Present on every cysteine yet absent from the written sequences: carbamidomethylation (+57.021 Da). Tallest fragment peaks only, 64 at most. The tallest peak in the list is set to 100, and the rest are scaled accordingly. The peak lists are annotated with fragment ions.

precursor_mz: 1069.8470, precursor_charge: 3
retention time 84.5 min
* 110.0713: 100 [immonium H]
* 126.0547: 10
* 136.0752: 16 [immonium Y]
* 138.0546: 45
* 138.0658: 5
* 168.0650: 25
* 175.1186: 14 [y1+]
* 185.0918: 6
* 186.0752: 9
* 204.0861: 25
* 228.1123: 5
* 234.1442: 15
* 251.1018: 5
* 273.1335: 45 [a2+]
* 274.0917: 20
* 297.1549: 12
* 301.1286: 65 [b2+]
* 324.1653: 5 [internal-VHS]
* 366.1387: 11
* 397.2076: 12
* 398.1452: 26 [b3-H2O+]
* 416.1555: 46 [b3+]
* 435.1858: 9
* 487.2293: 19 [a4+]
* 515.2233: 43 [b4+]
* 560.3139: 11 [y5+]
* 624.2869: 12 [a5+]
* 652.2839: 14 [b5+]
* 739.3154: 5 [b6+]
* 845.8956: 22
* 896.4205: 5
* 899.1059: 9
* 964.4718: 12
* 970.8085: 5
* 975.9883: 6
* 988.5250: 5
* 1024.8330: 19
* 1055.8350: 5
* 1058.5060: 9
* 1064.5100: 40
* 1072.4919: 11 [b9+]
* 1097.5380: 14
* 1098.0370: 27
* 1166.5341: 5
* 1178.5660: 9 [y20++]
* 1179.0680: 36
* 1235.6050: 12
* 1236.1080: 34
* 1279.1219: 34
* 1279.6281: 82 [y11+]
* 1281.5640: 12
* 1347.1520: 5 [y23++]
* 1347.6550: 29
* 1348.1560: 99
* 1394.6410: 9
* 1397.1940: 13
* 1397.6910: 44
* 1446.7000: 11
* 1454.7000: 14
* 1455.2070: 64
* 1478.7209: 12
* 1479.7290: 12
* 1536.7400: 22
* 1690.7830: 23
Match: HYDVHSLYGWSQTRPTYEAVQEVTGQR (confidence 0.90)
PTMs: none | Elemental formula: C142H207N41O45 | Bond coverage: 10 of 26 | Observed mass: 3206.519 Da

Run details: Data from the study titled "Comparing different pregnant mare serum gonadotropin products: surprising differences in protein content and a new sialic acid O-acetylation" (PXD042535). Biological source: Equus caballus. Recorded for this sample: material: pregnant mare serum gonadotropin product; product: company D. The digesting enzyme was trypsin. Acquisition was done on Q Exactive.